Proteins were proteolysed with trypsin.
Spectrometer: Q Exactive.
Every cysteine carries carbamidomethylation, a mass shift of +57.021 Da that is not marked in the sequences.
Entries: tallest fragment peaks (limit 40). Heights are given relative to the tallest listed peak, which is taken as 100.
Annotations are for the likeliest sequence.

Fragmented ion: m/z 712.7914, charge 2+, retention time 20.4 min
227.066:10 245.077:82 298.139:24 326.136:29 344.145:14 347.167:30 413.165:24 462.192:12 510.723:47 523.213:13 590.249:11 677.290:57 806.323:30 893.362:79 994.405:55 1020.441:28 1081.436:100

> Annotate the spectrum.
347.167 → y3
462.192 → y4
590.249 → y5
677.290 → y6
806.323 → y7
893.362 → y8
994.405 → y9
1081.436 → y10
245.077 → b2
344.145 → b3
227.066 → b2-18
326.136 → b3-18
413.165 → b4-18

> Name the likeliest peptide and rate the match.
1. EDVSTSESQDGRD (almost certain)

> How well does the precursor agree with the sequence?
Calculated m/z 712.7922 implies an error of -1.2 ppm.

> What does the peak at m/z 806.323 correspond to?
Peak at m/z 806.323, assigned y7: the last 7 residues (ESQDGRD), charge 1+.